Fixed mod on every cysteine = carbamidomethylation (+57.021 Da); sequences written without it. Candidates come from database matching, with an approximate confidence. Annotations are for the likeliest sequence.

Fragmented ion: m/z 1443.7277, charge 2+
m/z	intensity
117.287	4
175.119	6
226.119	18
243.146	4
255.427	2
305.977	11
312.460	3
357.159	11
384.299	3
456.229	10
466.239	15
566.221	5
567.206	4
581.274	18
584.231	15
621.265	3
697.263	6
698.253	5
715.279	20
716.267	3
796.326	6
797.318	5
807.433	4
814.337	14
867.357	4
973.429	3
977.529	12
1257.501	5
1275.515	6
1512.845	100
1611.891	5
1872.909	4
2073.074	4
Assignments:
mz,ion
175.119,y1 +R
466.239,y3 +YQ
581.274,y4 +D
807.433,y6 +LI
977.529,y8 +AV
1512.845,y13
1611.891,y14 +V
2073.074,y18
584.231,b5
715.279,b6 +M
814.337,b7 +V
1275.515,b11
566.221,b5-H2O
567.206,b5-NH3
697.263,b6-H2O
698.253,b6-NH3
796.326,b7-H2O
797.318,b7-NH3
867.357,b8-H2O
1257.501,b11-H2O
226.119,internal PQ
357.159,internal PQM
456.229,internal PQMV
Putative IDs:
* (ac)-SNDPQMVAENFVPPLLDAVLIDYQR [0.25]
Measured neutral mass: 2885.441 Da

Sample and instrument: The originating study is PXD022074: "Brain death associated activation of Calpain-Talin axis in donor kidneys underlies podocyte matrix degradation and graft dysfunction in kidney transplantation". This sample is of Homo sapiens origin. The sample: run type: fraction series; material: kidney cortex biopsy, pooled; fraction: gel slice 07. The protease here was trypsin. Instrument | Q Exactive HF.